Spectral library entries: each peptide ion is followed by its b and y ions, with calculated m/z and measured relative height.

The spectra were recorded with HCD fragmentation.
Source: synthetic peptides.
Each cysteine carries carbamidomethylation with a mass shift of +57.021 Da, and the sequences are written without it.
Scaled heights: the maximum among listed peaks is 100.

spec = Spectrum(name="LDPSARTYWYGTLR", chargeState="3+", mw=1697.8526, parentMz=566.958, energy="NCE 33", x=[1090.532, 1059.526, 958.478, 904.452, 795.415, 793.392, 735.878, 687.352, 643.836, 627.301, 609.336, 608.317, 446.272, 398.211, 389.251, 305.171, 288.203, 229.118, 175.119], rel=[1, 2, 1, 1, 3, 5, 100, 42, 10, 1, 14, 1, 19, 1, 2, 2, 1, 12, 5], ion=["b9", "y8", "y7", "b8", "y6", "y13++", "y12++", "y11++", "y10++", "b10++", "y5", "y9++", "y4", "y6++", "y3", "y5++", "y2", "b2", "y1"])

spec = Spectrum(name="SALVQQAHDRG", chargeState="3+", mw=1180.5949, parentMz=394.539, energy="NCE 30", x=[910.449, 811.381, 683.322, 555.263, 547.789, 512.270, 484.226, 455.728, 406.194, 347.167, 278.135, 272.160, 242.617, 232.140, 159.076], rel=[9, 77, 95, 89, 9, 31, 53, 73, 36, 23, 15, 11, 5, 34, 100], ion=["y8", "y7", "y6", "y5", "y10++", "y9++", "y4", "y8++", "y7++", "y3", "y5++", "b3", "y4++", "y2", "b2"])

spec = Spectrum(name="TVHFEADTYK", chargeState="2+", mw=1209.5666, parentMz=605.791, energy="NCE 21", x=[1064.468, 1010.458, 901.405, 873.399, 800.357, 726.330, 614.293, 597.288, 555.267, 526.251, 505.733, 485.251, 411.224, 338.182, 310.176, 201.123, 147.113], rel=[1, 10, 1, 16, 5, 5, 2, 7, 3, 1, 100, 3, 5, 12, 1, 4, 2], ion=["b9", "y8", "b8", "y7", "b7", "y6", "b5", "y5", "y9++", "y4", "y8++", "b4", "y3", "b3", "y2", "b2", "y1"])

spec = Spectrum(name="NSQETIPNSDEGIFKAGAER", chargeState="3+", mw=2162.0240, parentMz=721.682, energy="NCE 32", x=[1490.723, 1393.671, 1279.628, 1192.596, 1077.569, 981.482, 948.526, 917.453, 891.505, 852.931, 802.407, 778.421, 745.865, 697.339, 673.315, 640.318, 631.352, 596.801, 560.231, 539.288, 503.257, 474.767, 459.183, 432.220, 389.714, 330.141, 304.162, 202.082, 175.119], rel=[4, 1, 3, 2, 4, 1, 6, 5, 2, 4, 8, 10, 100, 5, 1, 5, 4, 1, 2, 1, 8, 1, 4, 4, 1, 6, 1, 4, 3], ion=["y14", "y13", "y12", "y11", "y10", "y18++", "y9", "y17++", "y8", "y16++", "y15++", "y7", "y14++", "y13++", "b6", "y12++", "y6", "y11++", "b5", "y10++", "y5", "y9++", "b4", "y4", "y7++", "b3", "y2", "b2", "y1"])

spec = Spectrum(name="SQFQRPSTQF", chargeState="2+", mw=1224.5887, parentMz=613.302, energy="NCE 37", x=[1060.517, 1010.505, 932.458, 863.437, 831.411, 744.379, 735.378, 647.326, 579.277, 491.225, 482.225, 466.733, 416.209, 395.193, 363.166, 324.167, 294.145, 216.098, 166.086], rel=[6, 100, 11, 40, 5, 1, 24, 22, 11, 2, 1, 2, 1, 2, 8, 1, 5, 83, 22], ion=["b9", "y8", "b8", "y7", "b7", "b6", "y6", "b5", "y5", "b4", "y4", "b8++", "b7++", "y3", "b3", "b5++", "y2", "b2", "y1"])